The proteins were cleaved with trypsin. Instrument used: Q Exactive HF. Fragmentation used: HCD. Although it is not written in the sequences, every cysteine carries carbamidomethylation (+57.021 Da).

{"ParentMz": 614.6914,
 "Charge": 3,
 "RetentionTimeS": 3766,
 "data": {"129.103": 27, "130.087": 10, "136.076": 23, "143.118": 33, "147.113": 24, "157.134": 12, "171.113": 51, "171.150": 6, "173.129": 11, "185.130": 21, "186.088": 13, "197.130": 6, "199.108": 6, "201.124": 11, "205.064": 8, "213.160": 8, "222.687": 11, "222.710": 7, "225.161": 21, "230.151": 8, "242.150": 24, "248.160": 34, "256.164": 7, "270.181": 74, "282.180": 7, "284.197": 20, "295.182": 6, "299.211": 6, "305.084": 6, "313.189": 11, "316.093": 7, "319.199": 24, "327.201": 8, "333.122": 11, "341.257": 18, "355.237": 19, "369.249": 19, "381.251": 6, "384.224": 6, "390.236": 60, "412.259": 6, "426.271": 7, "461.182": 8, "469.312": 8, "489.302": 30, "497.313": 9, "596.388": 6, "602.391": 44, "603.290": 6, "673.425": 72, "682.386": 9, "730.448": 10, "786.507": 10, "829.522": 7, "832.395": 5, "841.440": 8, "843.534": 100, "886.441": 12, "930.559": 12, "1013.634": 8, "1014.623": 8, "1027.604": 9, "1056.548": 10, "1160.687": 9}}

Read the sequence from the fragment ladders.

The precursor m/z of 614.6914 at charge 3+ translates to a neutral mass of 1841.052 Da.

From a start of water plus a proton (19.018), the y ions read from the C-terminal end:
y1 147.113: +128.095 = K
y2 248.160: +101.047 = T
y3 319.199: +71.039 = A
y4 390.236: +71.037 = A
y5 489.302: +99.066 = V
y6 602.391: +113.089 = L/I
y7 673.425: +71.034 = A
y8 786.507: +113.082 = L/I
y9 843.534: +57.027 = G
y11 1013.634: +170.100 = perhaps A + V, or G + L/I (order unknown)
y12 1160.687: +147.053 = M(+15.99)
Whole peptide (MH+) minus the last y ion: 681.37 = an unassigned stretch

The b ions, taken from the N-terminus, build up from a proton (1.007):
b2 171.113: +170.106 = perhaps A + V, or G + L/I (order unknown)
b3 270.181: +99.068 = V
b4 369.249: +99.068 = V
b5 426.271: +57.022 = G
b6 497.313: +71.042 = A
b8 682.386: +185.073 = perhaps A + N, or G + Q (order unknown)
b10 886.441: +204.055 = perhaps G + M(+15.99) (order unknown)
b12 1056.548: +170.107 = perhaps A + V, or G + L/I (order unknown)

Across the two ladders, b 886.441 to the complement of y 1013.634: 57.01 = G
Across the two ladders, b 886.441 to the complement of y 843.534: 113.09 = L/I

From these steps alone: [gap 170.106]VVGA[gap 185.073]M[Oxidation]GLGLALVAATK. Read L as L or I.

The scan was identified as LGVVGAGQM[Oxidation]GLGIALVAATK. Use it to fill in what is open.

The gap of 170.106 is LG, calculated 170.106.
The gap of 185.073 is GQ, calculated 185.080.
Peptide mass: 1841.044 Da (calculated).

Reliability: 99%
What each peak is:
- 129.103: y1-H2O+
- 130.087: y1-NH3+
- 143.118: a2+
- 147.113: y1+
- 157.134: int(IA-CO)
- 171.113: b2+
- 185.130: int(IA)
- 186.088: int(GQ)
- 205.064: int(M[Oxidation]G)
- 213.160: int(LV)
- 230.151: y2-H2O+
- 242.150: int(GIA)
- 248.160: y2+
- 256.164: int(GVV)
- 270.181: b3+
- 284.197: int(LGI)
- 313.189: int(GVVG)
- 319.199: y3+
- 327.201: int(VVGA)
- 333.122: int(GQM[Oxidation])
- 341.257: a4+
- 355.237: int(LGIA)
- 369.249: b4+
- 390.236: y4+
- 426.271: b5+
- 469.312: a6+
- 489.302: y5+
- 497.313: b6+
- 602.391: y6+
- 673.425: y7+
- 682.386: b8+
- 786.507: y8+
- 843.534: y9+
- 886.441: b10+
- 1013.634: y11+
- 1056.548: b12+
- 1160.687: y12+